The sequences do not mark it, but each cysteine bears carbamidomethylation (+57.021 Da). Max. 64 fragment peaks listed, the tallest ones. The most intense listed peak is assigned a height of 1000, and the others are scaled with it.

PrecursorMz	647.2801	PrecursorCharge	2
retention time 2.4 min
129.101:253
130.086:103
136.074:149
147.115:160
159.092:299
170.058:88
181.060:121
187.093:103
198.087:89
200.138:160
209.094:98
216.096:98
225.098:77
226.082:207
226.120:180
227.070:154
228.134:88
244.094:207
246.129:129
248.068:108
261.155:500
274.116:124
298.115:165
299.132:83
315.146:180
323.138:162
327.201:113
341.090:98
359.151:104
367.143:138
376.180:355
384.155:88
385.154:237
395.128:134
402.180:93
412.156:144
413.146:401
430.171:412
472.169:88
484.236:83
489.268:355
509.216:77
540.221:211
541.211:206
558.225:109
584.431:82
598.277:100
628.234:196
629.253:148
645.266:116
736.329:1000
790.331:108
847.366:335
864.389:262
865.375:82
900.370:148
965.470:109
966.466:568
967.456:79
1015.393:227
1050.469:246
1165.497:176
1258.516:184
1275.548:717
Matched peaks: 147.12 [y1]; 261.16 [y2]; 376.18 [y3]; 489.27 [y4]; 736.33 [y6]; 864.39 [y7]; 1050.47 [y8]; 1165.50 [y9]; 244.09 [b2]; 430.17 [b3]; 558.23 [b4]; 645.27 [b5]; 129.10 [y1-H2O]; 130.09 [y1-NH3]; 359.15 [y3-NH3]; 847.37 [y7-NH3]; 226.08 [b2-H2O]; 227.07 [b2-NH3]; 412.16 [b3-H2O]; 413.15 [b3-NH3]; 540.22 [b4-H2O]; 541.21 [b4-NH3]; 628.23 [b5-NH3]; 900.37 [b7-H2O]; 1015.39 [b8-H2O]; 216.10 [a2]; 402.18 [a3]; 248.07 [internal SC]; 315.15 [internal WQ]; 159.09 [imm W]
Likeliest peptide: QDWQSCLDNK
How sure: 99%
PTMs: only the fixed ones
Formula: C53H80N16O20S
Monoisotopic mass: 1292.5456 Da
Error: +0.1 ppm
Bond coverage: 9 of 9
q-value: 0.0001
Order not fixed by the main ion series: none

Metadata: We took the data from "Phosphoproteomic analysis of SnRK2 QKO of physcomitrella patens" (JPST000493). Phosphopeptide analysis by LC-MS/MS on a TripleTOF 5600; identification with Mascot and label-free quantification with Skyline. Experimental condition: organism: Physcomitrella patens. For digestion, trypsin was used. Mass spectrometer used: TripleTOF 5600.